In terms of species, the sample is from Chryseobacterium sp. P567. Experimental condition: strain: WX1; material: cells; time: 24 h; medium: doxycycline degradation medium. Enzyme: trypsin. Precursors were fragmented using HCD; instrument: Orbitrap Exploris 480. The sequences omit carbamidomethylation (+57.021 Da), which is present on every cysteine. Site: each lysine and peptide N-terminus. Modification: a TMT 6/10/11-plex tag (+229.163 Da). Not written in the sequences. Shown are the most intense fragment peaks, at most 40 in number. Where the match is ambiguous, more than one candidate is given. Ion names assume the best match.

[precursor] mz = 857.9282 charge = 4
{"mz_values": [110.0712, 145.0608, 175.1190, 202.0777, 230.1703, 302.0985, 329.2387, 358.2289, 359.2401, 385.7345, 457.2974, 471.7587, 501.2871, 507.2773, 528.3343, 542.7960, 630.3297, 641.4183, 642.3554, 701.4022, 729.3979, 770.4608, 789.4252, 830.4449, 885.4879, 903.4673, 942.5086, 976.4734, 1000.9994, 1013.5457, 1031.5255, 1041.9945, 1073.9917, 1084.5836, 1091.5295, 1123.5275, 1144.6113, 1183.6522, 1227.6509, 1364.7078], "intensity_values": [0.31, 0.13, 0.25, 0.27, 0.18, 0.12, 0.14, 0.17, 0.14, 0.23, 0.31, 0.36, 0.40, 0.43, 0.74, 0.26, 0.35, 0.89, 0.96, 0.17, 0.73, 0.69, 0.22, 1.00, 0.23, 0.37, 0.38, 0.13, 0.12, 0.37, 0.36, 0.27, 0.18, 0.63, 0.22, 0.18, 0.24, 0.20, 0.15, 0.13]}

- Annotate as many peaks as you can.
  110.0712 imm. H
175.1190 y1
230.1703 cleaved tag
302.0985 internal EN[Deamidated]G
358.2289 b1
359.2401 y3
457.2974 b2
528.3343 b3
641.4183 b4
642.3554 y6
770.4608 b5
789.4252 y7
885.4879 b6
903.4673 y8
942.5086 b7
1000.9994 b17^2
1013.5457 b8
1031.5255 y9
1041.9945 y18-64^2
1073.9917 y18^2
1084.5836 b9
1091.5295 y19-64^2
1123.5275 y19^2
1144.6113 y10
1183.6522 b10
1227.6509 y11-64
1364.7078 y12-64

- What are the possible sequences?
  * QVALEN[Deamidated]GAAVVMATHDYHM[Oxidation]IQNFPGEAIR (0.90)
* QVALEN[Deamidated]GAAVVM[Oxidation]ATHDYHMIQNFPGEAIR (0.05)
The doubt is over which residue is modified.

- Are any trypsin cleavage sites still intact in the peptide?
  None were missed.

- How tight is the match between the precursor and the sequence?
  The deviation from the calculated m/z of 857.9287 is -0.6 ppm.

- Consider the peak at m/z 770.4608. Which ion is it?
  mz=770.4608; ion=b5; description=the first 5 residues (QVALE), charge 1+

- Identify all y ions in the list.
  y1, y3, y6, y7, y8, y9, y10, y18 and y19.